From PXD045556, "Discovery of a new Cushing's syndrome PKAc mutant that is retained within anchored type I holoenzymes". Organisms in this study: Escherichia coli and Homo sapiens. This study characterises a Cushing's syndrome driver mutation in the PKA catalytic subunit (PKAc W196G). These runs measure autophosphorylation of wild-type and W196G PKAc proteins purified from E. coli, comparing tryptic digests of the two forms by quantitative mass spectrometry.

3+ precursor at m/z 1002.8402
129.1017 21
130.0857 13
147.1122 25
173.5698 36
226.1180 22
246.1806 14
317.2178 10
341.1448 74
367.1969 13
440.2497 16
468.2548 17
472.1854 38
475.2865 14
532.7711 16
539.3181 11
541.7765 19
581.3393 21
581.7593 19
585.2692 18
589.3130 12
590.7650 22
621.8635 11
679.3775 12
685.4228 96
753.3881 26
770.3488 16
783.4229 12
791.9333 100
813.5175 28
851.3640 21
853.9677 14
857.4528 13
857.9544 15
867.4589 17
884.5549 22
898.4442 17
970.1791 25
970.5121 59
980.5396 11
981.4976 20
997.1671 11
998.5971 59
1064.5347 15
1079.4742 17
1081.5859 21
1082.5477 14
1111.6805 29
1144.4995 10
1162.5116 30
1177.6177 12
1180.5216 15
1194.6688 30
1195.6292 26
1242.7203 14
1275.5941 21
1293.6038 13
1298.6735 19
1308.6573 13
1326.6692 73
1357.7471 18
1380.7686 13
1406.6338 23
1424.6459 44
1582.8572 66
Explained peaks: 147.1122 (y_1), 246.1806 (y_2), 317.2178 (y_3), 475.2865 (y_5), 685.4228 (y_7), 813.5175 (y_8), 884.5549 (y_9), 998.5971 (y_10), 1111.6805 (y_11), 1242.7203 (y_12), 621.8635 (y_12^2), 1357.7471 (y_13), 679.3775 (y_13^2), 1582.8572 (y_15), 791.9333 (y_15^2), 857.4528 (y_16^2), 851.3640 (b_7), 1079.4742 (b_9), 1180.5216 (b_10), 590.7650 (b_10^2), 1293.6038 (b_11), 1424.6459 (b_12), 129.1017 (y_1-18), 130.0857 (y_1-17), 783.4229 (y_15-17^2), 468.2548 (b_4-98), 581.3393 (b_5-98), 753.3881 (b_7-98), 981.4976 (b_9-98), 1082.5477 (b_10-98), 1162.5116 (b_10-18), 541.7765 (b_10-98^2), 581.7593 (b_10-18^2), 1195.6292 (b_11-98), 1275.5941 (b_11-18), 1326.6692 (b_12-98), 1406.6338 (b_12-18), 970.1791 (precursor-98^3), 997.1671 (precursor-17^3), 226.1180 (PQ internal), 341.1448 (PQD internal), 440.2497 (PISAA internal), 472.1854 (MPQD internal), 539.3181 (PISAAV internal), 585.2692 (PQDMI internal), 857.9544 (y_16^2+i), 970.5121 (precursor-98^3+i)
Call: ERLS(ph)LGDLDTLMPQDMINAKPISAAVK 0.99
Chemical formula: C126H217N34O44PS2
Error: +0.7 ppm
Share of listed intensity explained: 82%
Bonds covered: 16 of 26
Observed mass: 3005.499 Da
Residues the ladder does not order: E1-D7, L8-D9, P13-Q14, P21-I22, S23-A24